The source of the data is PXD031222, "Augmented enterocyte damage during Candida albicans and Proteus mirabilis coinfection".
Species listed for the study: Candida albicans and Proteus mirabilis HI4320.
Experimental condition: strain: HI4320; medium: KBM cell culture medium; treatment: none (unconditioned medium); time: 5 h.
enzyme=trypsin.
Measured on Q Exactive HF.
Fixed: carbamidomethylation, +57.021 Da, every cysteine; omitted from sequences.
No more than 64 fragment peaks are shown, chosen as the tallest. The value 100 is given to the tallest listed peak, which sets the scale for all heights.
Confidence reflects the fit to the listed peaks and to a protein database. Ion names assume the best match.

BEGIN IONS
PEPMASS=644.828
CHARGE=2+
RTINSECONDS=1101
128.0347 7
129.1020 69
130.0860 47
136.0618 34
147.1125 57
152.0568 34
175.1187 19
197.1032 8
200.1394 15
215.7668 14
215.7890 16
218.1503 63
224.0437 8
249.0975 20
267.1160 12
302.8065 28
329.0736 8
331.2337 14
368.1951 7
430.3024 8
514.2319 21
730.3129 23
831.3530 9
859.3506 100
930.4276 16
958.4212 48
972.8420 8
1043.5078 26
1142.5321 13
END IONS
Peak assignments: {"y1": 147.11, "y2": 218.15, "y3": 331.23, "y4": 430.30, "b5": 514.23, "b7": 730.31, "b8": 859.35, "b9": 958.42, "b11": 1142.53, "y1-H2O": 129.10, "y1-NH3": 130.09, "y2-H2O": 200.14, "b2-NH3": 197.10, "a8": 831.35, "a9": 930.43}
Call: GRGQDSEEVIAK, near certain
Molecular formula: C52H89N17O21; Theoretical neutral mass: 1287.6419 Da; Backbone bonds with an ion: 6 of 11; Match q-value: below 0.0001; Taxon: Proteus mirabilis; Measured neutral mass: 1287.641 Da; Order taken from the database: G1-D5, S6-E7